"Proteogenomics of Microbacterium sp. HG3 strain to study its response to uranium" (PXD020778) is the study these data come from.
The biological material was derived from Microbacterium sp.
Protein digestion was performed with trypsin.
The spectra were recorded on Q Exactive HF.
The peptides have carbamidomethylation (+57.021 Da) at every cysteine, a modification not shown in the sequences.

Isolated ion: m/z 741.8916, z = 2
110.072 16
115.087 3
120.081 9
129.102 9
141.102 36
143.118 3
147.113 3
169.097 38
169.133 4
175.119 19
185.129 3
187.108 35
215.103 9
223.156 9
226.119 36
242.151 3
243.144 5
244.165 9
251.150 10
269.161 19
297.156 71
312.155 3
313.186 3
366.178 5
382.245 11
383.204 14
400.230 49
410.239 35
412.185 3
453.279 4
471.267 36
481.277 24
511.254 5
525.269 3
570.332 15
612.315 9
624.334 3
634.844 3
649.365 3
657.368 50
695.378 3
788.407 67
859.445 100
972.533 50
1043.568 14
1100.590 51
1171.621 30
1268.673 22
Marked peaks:
m/z 141.102: internal-PA-CO
m/z 169.097: internal-PA
m/z 175.119: y1
m/z 185.129: internal-AL
m/z 187.108: a2
m/z 215.103: b2
m/z 226.119: internal-PQ
m/z 242.151: internal-GAL
m/z 297.156: internal-APQ
m/z 312.155: b3
m/z 313.186: internal-AGAL
m/z 383.204: y3-NH3
m/z 400.230: y3
m/z 410.239: internal-PAGAL
m/z 471.267: y4
m/z 481.277: internal-PAGALA
m/z 511.254: b6
m/z 570.332: y5
m/z 624.334: b7
m/z 634.844: y13 2+
m/z 657.368: y6
m/z 695.378: b8
m/z 788.407: y7
m/z 859.445: y8
m/z 972.533: y9
m/z 1043.568: y10
m/z 1100.590: y11
m/z 1171.621: y12
m/z 1268.673: y13
Best match: DVPAGALAMSVAPQR
Est. probability: 99%
PTMs: none
Elemental formula: C63H107N19O20S
Error: +1.8 ppm
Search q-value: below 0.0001
Order taken from the database: D1-V2, P13-Q14